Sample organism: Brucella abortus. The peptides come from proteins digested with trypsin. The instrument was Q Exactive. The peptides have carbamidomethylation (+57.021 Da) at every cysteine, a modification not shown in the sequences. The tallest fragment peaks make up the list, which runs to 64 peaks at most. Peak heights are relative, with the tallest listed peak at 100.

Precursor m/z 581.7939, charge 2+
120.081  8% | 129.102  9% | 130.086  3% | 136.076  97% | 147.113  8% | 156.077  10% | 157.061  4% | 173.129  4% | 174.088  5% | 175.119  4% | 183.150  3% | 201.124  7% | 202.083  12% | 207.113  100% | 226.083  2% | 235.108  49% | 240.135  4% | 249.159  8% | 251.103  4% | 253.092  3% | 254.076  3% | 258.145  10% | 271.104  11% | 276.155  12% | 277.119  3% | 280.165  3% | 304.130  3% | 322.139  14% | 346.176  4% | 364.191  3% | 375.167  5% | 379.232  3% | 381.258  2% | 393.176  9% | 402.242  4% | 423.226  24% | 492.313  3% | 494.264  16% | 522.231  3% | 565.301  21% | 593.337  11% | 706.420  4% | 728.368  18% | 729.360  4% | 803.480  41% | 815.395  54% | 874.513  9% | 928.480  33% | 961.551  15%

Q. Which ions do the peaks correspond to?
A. 147.113: y1 +K, 276.155: y2 +E, 423.226: y3 +F, 494.264: y4 +A, 565.301: y5 +A, 728.368: y6 +Y, 815.395: y7 +S, 928.480: y8 +L, 235.108: b2 +AY, 129.102: y1-H2O, 130.086: y1-NH3, 258.145: y2-H2O, 207.113: a2, 173.129: int. LS-CO, 201.124: int. LS, 251.103: int. SY, 277.119: int. FE, 304.130: int. SYA-H2O, 322.139: int. SYA, 393.176: int. SYAA, 120.081: imm. F, 136.076: imm. Y

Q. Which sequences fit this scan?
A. AYLSYAAFEK
Estimated probability: 0.99

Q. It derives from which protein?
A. DNA ligase (ligA, Q57C89), residues 563 to 572.

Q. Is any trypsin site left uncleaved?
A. None were missed.

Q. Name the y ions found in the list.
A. y1, y2, y3, y4, y5, y6, y7 and y8.

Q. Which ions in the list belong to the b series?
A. b2.